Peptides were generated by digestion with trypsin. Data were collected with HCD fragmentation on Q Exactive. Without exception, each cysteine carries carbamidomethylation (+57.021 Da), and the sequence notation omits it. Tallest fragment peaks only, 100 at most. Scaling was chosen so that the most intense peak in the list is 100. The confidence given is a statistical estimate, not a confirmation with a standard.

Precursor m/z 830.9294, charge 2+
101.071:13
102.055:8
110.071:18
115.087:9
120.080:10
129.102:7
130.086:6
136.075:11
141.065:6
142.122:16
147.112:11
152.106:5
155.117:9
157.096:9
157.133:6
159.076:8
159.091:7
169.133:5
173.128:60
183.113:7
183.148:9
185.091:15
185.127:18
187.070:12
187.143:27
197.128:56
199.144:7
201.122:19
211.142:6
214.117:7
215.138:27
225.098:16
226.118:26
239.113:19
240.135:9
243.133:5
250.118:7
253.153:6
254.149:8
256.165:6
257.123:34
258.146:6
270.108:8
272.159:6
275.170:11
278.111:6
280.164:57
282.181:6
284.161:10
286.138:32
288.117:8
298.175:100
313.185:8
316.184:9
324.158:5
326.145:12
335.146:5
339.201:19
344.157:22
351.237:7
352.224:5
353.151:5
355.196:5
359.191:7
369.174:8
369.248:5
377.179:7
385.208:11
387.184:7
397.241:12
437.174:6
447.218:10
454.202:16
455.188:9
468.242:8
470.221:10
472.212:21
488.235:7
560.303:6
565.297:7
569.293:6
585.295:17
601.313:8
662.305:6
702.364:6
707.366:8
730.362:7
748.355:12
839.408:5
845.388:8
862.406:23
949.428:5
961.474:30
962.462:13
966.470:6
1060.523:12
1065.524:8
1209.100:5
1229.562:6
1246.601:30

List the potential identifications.
1) ITTVGEVVNYIQSHT, probability 99%

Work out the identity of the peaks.
immonium Q (101.07), y1-H2O (102.06), immonium H (110.07), internal VG-CO (129.10), immonium Y (136.08), internal VG (157.10), internal GE-CO (159.08), internal TV-CO (173.13), internal TV-H2O (183.11), internal GE (187.07), a2 (187.14), b2-H2O (197.13), internal VV (199.14), internal TV (201.12), internal VN (214.12), b2 (215.14), internal SH (225.10), y2-H2O (239.11), internal TVG-H2O (240.14), internal NY-CO (250.12), y2 (257.12), internal TVG (258.15), internal NY (278.11), internal VGE (286.14), b3-H2O (298.18), internal VVN (313.19), b3 (316.18), y3-H2O (326.15), y3 (344.16), internal TTVG (359.19), internal VNY (377.18), internal VGEV (385.21), internal TVGE (387.18), b4-H2O (397.24), y4-H2O (454.20), y4-NH3 (455.19), y4 (472.21), y5 (585.30), b6 (601.31), y6-H2O (730.36), y6 (748.36), y7-NH3 (845.39), y7 (862.41), y8 (961.47), y9 (1060.52), y11-NH3 (1229.56), y11 (1246.60)

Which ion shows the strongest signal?
Peak m/z 298.175 -> b3-H2O: the first 3 residues (ITT), charge 1+ after loss of water.

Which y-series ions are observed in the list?
y2, y3, y4, y5, y6, y7, y8, y9 and y11.

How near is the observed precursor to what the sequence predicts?
From the calculated m/z, 830.9307, an error of -1.5 ppm follows.

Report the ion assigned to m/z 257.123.
The m/z 257.123 peak is y2, meaning the last 2 residues (HT), charge 1+.